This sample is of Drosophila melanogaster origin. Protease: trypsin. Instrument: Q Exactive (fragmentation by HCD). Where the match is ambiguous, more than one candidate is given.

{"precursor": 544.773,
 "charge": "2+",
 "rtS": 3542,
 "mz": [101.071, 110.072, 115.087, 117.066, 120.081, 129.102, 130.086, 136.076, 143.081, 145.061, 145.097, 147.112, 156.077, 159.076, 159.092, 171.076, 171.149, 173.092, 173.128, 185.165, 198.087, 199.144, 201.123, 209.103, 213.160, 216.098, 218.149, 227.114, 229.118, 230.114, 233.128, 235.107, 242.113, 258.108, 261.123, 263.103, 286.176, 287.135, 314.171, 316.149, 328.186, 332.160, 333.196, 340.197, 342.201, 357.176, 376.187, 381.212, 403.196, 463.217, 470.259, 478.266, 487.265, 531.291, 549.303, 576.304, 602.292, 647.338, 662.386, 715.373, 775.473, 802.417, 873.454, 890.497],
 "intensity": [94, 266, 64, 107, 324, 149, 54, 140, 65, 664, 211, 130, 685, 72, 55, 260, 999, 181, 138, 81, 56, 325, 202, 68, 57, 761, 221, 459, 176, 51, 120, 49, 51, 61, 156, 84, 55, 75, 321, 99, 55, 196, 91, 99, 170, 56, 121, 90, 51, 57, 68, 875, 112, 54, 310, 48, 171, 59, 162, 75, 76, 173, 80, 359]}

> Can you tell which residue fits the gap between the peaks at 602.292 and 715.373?
Subtraction gives 113.081, which matches the residue mass of leucine or isoleucine (L/I) (113.084).

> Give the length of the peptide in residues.
Its length is 11 residues.

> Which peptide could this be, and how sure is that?
SGAASLDFLAH
Assignment confidence: secure, 99%

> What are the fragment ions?
H immonium 110.072
a2 117.066
F immonium 120.081
b2 145.061
y1 156.077
b3-H2O 198.087
y2-H2O 209.103
b3 216.098
y2 227.114
int AAS 230.114
b4 287.135
int SLD 316.149
y3 340.197
int LDF 376.187
int SLDF 463.217
y4 487.265
y5 602.292
y6 715.373
y8 873.454